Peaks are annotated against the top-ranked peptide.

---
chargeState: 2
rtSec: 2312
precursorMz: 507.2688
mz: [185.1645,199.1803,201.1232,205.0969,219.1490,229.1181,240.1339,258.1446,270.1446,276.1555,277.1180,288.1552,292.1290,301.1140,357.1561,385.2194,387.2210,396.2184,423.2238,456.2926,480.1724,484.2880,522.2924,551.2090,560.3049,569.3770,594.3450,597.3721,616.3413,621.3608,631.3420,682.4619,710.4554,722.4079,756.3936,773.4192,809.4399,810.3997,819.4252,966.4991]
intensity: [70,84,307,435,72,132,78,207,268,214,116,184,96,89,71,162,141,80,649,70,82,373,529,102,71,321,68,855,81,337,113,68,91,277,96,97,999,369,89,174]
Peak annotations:
- 276.16: y2
- 423.22: y3
- 522.29: y4
- 621.36: y5
- 722.41: y6
- 809.44: y7
- 205.10: b2
- 292.13: b3
- 258.14: y2-H2O
- 396.22: y7-H2O^2
- 201.12: int(TV)
- 270.14: int(STV-H2O)
- 277.12: int(FE)
- 288.16: int(STV)
- 387.22: int(STVV)
Interpretation: GFSTVVFEK
Match confidence: 99%
Modified residues: none
Calculated mass: 1012.5229 Da
Backbone bonds with an ion: 6 of 8
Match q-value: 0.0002
Protein match: Carotenoid isomerase, putative (CT0649, Q8KEN7)
Location: 24-32
Taxon: Chlorobaculum tepidum

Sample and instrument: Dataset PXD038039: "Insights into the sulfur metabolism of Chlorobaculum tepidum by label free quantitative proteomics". Sample source (organism): Chlorobaculum tepidum TLS. Recorded for this sample: material: extracellular sulfur globules; time: 20 hours post incubation. Peptides were generated by digestion with trypsin. Fragmentation | HCD.